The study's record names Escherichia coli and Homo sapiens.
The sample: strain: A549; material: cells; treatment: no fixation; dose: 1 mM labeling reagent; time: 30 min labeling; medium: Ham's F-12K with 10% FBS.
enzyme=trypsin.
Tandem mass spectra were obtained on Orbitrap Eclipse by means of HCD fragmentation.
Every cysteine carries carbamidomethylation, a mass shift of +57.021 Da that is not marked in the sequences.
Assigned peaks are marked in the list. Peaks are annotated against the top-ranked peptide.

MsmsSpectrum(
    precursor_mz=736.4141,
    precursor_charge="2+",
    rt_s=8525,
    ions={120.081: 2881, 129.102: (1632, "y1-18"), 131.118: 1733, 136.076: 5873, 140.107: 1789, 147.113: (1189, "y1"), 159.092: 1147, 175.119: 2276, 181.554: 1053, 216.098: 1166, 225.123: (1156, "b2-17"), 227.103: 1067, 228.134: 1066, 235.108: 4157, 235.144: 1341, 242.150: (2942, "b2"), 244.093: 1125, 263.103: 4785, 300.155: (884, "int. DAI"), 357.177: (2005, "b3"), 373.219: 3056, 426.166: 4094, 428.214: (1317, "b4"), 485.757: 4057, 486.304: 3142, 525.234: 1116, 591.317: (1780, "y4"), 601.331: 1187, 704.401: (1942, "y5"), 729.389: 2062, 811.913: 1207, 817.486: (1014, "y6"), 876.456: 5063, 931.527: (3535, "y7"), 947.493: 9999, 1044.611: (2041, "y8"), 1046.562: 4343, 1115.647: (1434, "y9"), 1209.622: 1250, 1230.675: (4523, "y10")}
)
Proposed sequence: LQDAINILK(prop)EMK (prob. 0.90)
Formula: C65H114N16O20S
Mass error: +1.4 ppm
Neutral mass: 1470.814 Da
Residues whose order the peaks leave open: L1-Q2, K9-M11